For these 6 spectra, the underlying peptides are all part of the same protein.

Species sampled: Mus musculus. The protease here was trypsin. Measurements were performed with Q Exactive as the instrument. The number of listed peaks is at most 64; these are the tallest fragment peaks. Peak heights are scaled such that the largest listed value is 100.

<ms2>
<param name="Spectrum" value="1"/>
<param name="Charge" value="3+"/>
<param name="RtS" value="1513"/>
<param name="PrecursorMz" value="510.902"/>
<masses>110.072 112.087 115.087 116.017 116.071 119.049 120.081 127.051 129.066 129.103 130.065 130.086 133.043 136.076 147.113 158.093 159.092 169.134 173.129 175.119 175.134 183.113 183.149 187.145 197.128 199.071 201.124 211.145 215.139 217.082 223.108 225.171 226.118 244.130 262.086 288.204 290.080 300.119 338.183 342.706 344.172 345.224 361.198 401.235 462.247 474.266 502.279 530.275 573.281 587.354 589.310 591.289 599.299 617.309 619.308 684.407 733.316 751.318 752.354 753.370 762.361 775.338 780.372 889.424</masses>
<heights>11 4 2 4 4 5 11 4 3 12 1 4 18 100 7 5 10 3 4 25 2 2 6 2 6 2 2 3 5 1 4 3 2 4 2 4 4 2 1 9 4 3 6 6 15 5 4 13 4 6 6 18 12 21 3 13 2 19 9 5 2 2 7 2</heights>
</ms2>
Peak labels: 112.087 imm. R-NH3; 133.043 imm. C(cam); 136.076 imm. Y; 158.093 y1-NH3; 159.092 imm. W; 175.119 y1; 199.071 int ES-H2O; 217.082 int ES; 262.086 int C[Carbamidomethyl]E-CO; 290.080 int C[Carbamidomethyl]E; 344.172 y2-NH3; 361.198 y2; 401.235 b3; 462.247 y3; 502.279 a4; 530.275 b4; 573.281 y4-H2O; 589.310 a5; 591.289 y4; 599.299 b5-H2O; 617.309 b5; 733.316 y5-H2O; 751.318 y5; 762.361 b6-H2O; 780.372 b6
Leading candidate: RLMESYC[Carbamidomethyl]ETWR
Estimated confidence: near certain, 99%
Lower-ranked matches: none found

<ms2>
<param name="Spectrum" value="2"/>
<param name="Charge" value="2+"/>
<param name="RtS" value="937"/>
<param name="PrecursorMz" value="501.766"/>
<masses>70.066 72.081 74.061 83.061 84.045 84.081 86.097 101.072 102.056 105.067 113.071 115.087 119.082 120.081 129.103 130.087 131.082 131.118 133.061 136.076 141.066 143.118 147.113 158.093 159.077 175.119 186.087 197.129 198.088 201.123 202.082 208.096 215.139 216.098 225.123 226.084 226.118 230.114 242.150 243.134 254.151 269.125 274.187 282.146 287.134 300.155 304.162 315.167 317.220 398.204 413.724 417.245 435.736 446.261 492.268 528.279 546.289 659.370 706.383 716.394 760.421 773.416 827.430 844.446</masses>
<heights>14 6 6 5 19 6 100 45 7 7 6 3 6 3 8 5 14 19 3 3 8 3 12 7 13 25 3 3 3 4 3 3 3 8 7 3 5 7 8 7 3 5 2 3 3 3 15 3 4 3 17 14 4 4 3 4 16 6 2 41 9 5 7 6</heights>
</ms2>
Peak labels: 84.045 imm. E-H2O; 86.097 imm. L/I; 101.072 imm. Q; 102.056 imm. E; 131.082 a2; 141.066 b2-H2O; 158.093 y1-NH3; 159.077 b2; 175.119 y1; 186.087 int QG; 198.088 int SQ-H2O; 215.139 int LE-CO; 216.098 int SQ; 225.123 int LE-H2O; 243.134 int LE; 269.125 b3-H2O; 282.146 int GLE-H2O; 287.134 b3; 300.155 int GLE; 304.162 y2; 413.724 y7-H2O(2+); 417.245 y3; 528.279 y4-H2O; 546.289 y4; 659.370 y5; 716.394 y6; 827.430 y7-NH3; 844.446 y7
Leading candidate: ASQGLELER
Estimated confidence: near certain, 99%
Lower-ranked matches: none found

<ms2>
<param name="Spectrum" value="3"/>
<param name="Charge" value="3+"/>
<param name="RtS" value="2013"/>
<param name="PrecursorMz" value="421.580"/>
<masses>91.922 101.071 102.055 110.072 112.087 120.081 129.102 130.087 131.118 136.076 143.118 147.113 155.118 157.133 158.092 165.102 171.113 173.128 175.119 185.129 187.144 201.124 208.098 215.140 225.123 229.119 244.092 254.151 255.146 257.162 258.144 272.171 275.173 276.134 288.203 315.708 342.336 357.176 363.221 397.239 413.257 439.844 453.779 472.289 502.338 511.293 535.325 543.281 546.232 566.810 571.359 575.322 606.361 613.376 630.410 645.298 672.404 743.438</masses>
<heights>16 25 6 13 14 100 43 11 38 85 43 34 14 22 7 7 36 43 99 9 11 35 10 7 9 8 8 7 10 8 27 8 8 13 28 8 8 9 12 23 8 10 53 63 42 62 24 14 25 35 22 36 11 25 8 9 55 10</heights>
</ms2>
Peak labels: 101.071 imm. Q; 112.087 imm. R-NH3; 136.076 imm. Y; 158.092 y1-NH3; 175.119 y1; 225.123 b2-NH3; 315.708 y5(2+); 357.176 b3; 397.239 y6(2+); 413.257 y3-NH3; 453.779 y7(2+); 511.293 y8(2+); 566.810 y9-NH3(2+); 575.322 y9(2+); 613.376 y5-NH3; 630.410 y5
Leading candidate: LQDLYSIVRR
Estimated confidence: near certain, 99%
Lower-ranked matches: none found

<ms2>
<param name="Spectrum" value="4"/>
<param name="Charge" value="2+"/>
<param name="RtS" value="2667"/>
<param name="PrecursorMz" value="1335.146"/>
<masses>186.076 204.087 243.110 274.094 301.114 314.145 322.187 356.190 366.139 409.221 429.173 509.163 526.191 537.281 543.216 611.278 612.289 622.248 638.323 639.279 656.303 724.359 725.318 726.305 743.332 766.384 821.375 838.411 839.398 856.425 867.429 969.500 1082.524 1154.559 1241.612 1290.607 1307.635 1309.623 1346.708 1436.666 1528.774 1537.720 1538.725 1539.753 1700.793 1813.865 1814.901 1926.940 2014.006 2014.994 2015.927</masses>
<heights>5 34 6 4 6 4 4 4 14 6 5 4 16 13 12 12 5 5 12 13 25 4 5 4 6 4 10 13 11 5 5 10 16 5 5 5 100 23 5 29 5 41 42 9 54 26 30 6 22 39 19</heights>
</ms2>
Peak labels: 243.110 int QN; 301.114 b3; 314.145 int GQQ; 322.187 y2; 356.190 int QNI; 409.221 y3; 429.173 b4; 526.191 b5-NH3; 537.281 y5; 543.216 b5; 638.323 y6; 639.279 b6-NH3; 656.303 b6; 725.318 b7-H2O; 726.305 b7-NH3; 743.332 b7; 766.384 y7; 838.411 b8-H2O; 839.398 b8-NH3; 856.425 b8; 867.429 y8; 969.500 b9; 1082.524 y10; 1290.607 y13-NH3; 1307.635 y13; 1436.666 y14; 1537.720 y15; 1538.725 y15+i; 1700.793 y16; 1813.865 y17; 1926.940 y18; 2014.006 y19; 2014.994 y19+i
Leading candidate: DGQQNISLLYTEPGASQTQTGASFR
Estimated confidence: near certain, 99%
Lower-ranked matches: none found

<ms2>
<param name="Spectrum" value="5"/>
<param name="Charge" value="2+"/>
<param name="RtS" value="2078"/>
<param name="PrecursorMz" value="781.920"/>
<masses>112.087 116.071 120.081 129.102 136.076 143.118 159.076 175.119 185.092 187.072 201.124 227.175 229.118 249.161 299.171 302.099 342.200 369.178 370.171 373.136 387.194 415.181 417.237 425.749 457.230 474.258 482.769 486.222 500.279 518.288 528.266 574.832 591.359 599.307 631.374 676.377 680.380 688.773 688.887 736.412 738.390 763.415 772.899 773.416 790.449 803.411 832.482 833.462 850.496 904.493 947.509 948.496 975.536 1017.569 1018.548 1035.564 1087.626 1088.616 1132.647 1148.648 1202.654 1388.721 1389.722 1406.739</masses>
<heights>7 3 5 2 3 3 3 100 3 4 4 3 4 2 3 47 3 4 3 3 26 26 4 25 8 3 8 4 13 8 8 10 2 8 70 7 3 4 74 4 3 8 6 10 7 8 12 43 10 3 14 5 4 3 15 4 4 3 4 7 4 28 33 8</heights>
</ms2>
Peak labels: 112.087 imm. R-NH3; 159.076 a2; 175.119 y1; 187.072 b2; 201.124 int DI-CO; 227.175 int IL; 229.118 int DI; 299.171 int LAN; 302.099 b3; 342.200 int DIL; 370.171 y3-NH3; 387.194 y3; 415.181 b4; 417.237 y7-NH3(2+); 425.749 y7(2+); 457.230 int DDIL; 474.258 y8-NH3(2+); 482.769 y8(2+); 500.279 y4; 518.288 y9(2+); 528.266 b5; 574.832 y10(2+); 599.307 b6; 631.374 y11(2+); 676.377 int PPRLPD; 680.380 y12-NH3(2+); 688.887 y12(2+); 736.412 y6-NH3; 773.416 precursor-NH3(2+); 832.482 y7-H2O; 833.462 y7-NH3; 850.496 y7; 947.509 y8-NH3; 1017.569 y9-H2O; 1018.548 y9-NH3; 1035.564 y9; 1148.648 y10; 1388.721 b13; 1389.722 b13+i
Leading candidate: ADDILANPPRLPDR
Estimated confidence: near certain, 99%
Lower-ranked matches: none found

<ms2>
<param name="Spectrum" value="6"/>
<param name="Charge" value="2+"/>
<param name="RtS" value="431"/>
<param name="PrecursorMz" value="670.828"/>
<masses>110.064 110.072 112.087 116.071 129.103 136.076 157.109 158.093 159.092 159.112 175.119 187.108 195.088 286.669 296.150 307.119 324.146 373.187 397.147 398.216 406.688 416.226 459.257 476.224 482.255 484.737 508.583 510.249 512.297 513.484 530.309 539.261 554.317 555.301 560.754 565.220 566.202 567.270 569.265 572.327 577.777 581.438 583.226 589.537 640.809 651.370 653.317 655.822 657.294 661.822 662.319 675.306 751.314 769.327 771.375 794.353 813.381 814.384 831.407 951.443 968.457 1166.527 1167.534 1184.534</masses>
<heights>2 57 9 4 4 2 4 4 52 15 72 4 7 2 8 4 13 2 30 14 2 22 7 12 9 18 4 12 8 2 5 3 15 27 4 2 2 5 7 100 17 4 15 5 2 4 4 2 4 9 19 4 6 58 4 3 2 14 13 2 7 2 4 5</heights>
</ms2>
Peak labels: 110.072 imm. H; 112.087 imm. R-NH3; 157.109 y1-H2O; 158.093 y1-NH3; 159.092 imm. W; 159.112 a2; 175.119 y1; 187.108 b2; 195.088 int HG; 296.150 int WH-CO; 324.146 int WH; 373.187 b3; 397.147 int HGSD; 398.216 int PSGR; 476.224 y9-NH3(2+); 482.255 a4; 484.737 y9(2+); 510.249 b4; 554.317 y5-H2O; 555.301 y5-NH3; 567.270 b5; 569.265 y10-NH3(2+); 572.327 y5; 577.777 y10(2+); 661.822 precursor-H2O(2+); 662.319 precursor-NH3(2+); 751.314 b7-H2O; 769.327 b7; 814.384 y8-NH3; 831.407 y8; 951.443 y9-NH3; 1166.527 b11
Leading candidate: SVWHGSDPSGRR
Estimated confidence: near certain, 99%
Lower-ranked matches: none found

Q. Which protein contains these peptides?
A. Collagen alpha-1(XVIII) chain (Col18a1, P39061).